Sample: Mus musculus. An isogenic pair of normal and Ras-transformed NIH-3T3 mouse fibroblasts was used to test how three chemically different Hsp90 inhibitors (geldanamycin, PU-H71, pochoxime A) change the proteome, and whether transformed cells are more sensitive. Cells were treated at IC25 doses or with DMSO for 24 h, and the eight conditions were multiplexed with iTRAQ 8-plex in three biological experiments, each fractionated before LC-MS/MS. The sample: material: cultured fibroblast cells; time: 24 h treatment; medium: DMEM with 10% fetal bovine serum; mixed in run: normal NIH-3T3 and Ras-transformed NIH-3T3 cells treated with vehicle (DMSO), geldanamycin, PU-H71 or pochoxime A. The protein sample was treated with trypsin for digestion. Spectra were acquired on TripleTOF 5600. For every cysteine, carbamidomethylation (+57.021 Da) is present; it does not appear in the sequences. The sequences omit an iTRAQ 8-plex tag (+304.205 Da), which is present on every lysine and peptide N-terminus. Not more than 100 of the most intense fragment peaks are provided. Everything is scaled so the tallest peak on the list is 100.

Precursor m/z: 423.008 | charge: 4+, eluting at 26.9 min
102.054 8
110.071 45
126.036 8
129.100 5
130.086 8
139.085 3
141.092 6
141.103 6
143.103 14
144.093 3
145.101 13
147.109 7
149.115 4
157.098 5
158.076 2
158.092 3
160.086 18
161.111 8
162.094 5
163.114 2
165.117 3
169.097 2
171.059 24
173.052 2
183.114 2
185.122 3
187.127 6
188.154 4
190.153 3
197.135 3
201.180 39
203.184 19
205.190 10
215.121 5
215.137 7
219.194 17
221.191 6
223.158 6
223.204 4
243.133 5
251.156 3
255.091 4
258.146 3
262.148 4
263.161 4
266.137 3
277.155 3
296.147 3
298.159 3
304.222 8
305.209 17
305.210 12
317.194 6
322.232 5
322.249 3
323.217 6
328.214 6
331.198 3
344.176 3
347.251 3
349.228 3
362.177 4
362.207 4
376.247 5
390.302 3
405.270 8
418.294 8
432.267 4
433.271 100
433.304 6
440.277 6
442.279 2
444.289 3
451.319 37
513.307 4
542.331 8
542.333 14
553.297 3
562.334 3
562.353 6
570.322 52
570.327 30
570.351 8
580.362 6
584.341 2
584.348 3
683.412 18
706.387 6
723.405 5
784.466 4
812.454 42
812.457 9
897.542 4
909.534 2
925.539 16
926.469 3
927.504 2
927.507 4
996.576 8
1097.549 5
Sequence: QHIELALEK
Estimated probability: 0.99
Modified residues: only the fixed ones
Elemental formula: C62[13C]14H129N19[15N]2O21
Monoisotopic mass: 1688.0082 Da
Bond coverage: 8 of 8
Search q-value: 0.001
From protein: MICOS complex subunit Mic60 (Immt, Q8CAQ8)
Protein's organism: Mus musculus
Residues whose order the peaks leave open: none
Interpreted peaks:
imm(E)	102.054
imm(H)	110.071
b2-NH3(2+)	277.155
tag ion	305.210
b1	433.271
y1-H2O	433.304
y1	451.319
a2	542.333
b2-NH3	553.297
y2-H2O	562.353
b2	570.327
y2	580.362
b3	683.412
a4	784.466
b4	812.457
a5	897.542
b5	925.539
b6	996.576